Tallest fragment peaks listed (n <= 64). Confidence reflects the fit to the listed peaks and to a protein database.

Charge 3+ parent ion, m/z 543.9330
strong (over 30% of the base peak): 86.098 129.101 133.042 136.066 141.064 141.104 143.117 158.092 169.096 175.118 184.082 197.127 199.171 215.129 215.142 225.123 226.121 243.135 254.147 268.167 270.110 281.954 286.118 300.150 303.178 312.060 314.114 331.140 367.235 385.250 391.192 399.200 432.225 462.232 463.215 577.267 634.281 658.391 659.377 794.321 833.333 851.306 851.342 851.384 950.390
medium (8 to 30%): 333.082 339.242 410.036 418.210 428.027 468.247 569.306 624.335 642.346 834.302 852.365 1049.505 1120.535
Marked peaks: 175.118 is y1, 391.192 is y3, 462.232 is y4, 577.267 is y5, 634.281 is y6, 794.321 is y7, 851.342 is y8, 950.390 is y9, 243.135 is b2, 300.150 is b3, 158.092 is y1-NH3, 833.333 is y8-H2O, 834.302 is y8-NH3, 225.123 is b2-H2O, 215.142 is a2, 268.167 is internal GIP, 367.235 is internal PAVV, 86.098 is L/I immonium, 133.042 is C(cam) immonium
Possible peptides:
1) ELGIPAVVGC(+57.02)GDATDR: very high, 99%
Mods: carbamidomethylation on C10; Elemental formula: C67H112N20O25S; Calculated monoisotopic mass: 1628.7828 Da; Precursor mass error: -3.5 ppm; Cleavages seen: 10 of 15; Observed mass: 1628.777 Da

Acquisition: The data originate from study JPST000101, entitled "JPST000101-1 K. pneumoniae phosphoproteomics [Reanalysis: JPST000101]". The material is from Klebsiella pneumoniae. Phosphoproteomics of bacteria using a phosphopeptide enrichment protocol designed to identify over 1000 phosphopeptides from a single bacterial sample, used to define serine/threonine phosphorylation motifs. Proteolysis was carried out with trypsin. MS instrument: TripleTOF 5600.